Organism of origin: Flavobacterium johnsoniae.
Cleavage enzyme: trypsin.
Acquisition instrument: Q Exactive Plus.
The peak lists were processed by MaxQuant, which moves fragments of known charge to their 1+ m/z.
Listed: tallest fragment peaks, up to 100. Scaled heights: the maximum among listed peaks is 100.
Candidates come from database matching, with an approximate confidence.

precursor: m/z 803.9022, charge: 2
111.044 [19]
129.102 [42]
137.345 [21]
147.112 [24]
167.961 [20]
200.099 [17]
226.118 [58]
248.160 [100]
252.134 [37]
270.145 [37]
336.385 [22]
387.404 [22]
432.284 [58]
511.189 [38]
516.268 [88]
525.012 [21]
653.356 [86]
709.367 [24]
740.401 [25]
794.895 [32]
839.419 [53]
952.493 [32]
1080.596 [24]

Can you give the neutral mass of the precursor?
From (m/z − 1.00728) × 2 we get 1605.790 Da.

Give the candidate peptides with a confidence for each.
{"GDEPQKIEYDALTK": "99%"}

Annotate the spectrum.
248.160,y2
653.356,y11++
432.284,y4
226.118,internal-PQ
839.419,y7
129.102,y1-H2O
952.493,y8
794.895,p-H2O++
147.112,y1
1080.596,y9
709.367,y12-NH3++

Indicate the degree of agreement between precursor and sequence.
We calculate m/z 803.9016, so the error is +0.8 ppm.

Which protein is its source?
Peptidase family M28 (SAMN05444388_102191, A0A1M5IP66), residues 302 to 315.

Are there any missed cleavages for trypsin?
1; cleavage was missed after K6.